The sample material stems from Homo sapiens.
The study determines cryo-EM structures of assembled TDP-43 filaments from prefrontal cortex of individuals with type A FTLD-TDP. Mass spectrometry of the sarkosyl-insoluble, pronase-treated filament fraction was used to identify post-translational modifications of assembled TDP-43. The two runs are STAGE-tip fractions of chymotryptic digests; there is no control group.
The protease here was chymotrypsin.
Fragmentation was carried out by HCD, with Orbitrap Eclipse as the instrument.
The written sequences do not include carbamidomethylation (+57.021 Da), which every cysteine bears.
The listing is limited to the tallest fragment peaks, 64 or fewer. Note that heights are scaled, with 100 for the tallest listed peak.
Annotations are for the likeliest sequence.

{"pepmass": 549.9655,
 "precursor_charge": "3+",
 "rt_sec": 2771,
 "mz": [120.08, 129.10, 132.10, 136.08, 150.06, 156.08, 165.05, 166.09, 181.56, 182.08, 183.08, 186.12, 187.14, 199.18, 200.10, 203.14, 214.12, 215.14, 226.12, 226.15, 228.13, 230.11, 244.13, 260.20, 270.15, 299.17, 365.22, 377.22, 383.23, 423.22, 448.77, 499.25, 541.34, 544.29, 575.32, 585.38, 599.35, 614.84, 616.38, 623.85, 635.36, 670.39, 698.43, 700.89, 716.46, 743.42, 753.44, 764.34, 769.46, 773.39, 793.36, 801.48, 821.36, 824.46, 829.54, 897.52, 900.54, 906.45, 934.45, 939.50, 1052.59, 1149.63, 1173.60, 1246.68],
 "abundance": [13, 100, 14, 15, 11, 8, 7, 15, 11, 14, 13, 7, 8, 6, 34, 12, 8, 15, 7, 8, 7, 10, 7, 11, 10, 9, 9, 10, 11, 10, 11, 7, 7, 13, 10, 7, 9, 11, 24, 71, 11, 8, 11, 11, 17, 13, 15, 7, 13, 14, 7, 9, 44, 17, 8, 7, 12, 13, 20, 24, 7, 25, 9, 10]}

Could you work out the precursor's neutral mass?
1646.875 Da, i.e. (m/z − 1.00728) × 3.

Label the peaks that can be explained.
{"y1 +L": 132.10, "y5": 616.38, "y6 +H": 753.44, "y6++": 377.22, "y8 +DA": 939.50, "y9 +I": 1052.59, "y10 +P": 1149.63, "y10++": 575.32, "y11 +P": 1246.68, "y11++": 623.85, "b2 +KD": 244.13, "b5 +GTP": 499.25, "y5-NH3": 599.35, "y11-H2O++": 614.84, "b2-H2O": 226.12, "precursor-NH3+++": 544.29, "internal PPID": 423.22}

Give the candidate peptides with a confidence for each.
KDGTPPIDAHTRNLL
Posterior probability: 99%

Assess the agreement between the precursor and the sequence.
Error +0.4 ppm vs. calculated m/z 549.9653.